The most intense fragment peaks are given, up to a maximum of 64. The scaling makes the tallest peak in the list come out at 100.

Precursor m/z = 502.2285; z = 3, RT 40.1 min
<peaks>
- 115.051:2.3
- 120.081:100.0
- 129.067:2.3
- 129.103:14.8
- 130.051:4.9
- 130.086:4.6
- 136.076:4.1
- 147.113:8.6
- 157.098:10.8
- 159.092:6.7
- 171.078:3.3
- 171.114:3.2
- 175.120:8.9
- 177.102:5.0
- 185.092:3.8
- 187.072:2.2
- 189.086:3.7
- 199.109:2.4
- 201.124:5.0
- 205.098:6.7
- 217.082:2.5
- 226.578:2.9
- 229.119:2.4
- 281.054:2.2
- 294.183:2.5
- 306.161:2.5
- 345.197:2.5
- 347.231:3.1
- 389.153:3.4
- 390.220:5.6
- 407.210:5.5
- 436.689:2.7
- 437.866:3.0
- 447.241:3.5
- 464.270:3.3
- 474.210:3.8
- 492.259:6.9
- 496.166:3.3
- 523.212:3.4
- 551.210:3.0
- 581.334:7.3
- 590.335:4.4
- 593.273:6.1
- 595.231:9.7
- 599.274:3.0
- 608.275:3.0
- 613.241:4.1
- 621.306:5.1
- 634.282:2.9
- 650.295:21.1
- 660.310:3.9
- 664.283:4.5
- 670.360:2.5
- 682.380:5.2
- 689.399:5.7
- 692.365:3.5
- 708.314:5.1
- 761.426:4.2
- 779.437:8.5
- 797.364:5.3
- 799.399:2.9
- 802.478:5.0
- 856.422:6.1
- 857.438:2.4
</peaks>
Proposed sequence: SPTGEVIFGGETMR with an aluminium ion in place of three protons (+23.958 Da) (unlocalised), 90%
Protein: Photosystem II CP43 reaction center protein (psbC, P56778)
Neutral mass: 1503.664 Da
Matched peaks:
- y1, 175.120
- y2, 306.161
- y3, 407.210
- y5, 593.273
- y6, 650.295
- y7, 797.364
- b2, 185.092
- b5, 496.166
- b6, 595.231
- b7, 708.314
- a2, 157.098
- GG internal, 115.051
- PT-CO internal, 171.114
- FG-CO internal, 177.102
- GE internal, 187.072
- PT internal, 199.109
- FG internal, 205.098
- imm. F, 120.081

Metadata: Source species: Arabidopsis thaliana. Thylakoid proteins reduced (TCEP), alkylated (iodoacetamide), trypsin in-solution digest, C18 desalting; nano-LC (Ultimate 3000, PepMap C18) on Orbitrap Exploris 240 with a long acetonitrile gradient; 15N metabolic labelling for turnover. Sample details: strain: Col-0; genotype: wild type; treatment: 15N metabolic labelling. Digestion of the proteins employed trypsin. Measured on Orbitrap Exploris 240 (HCD).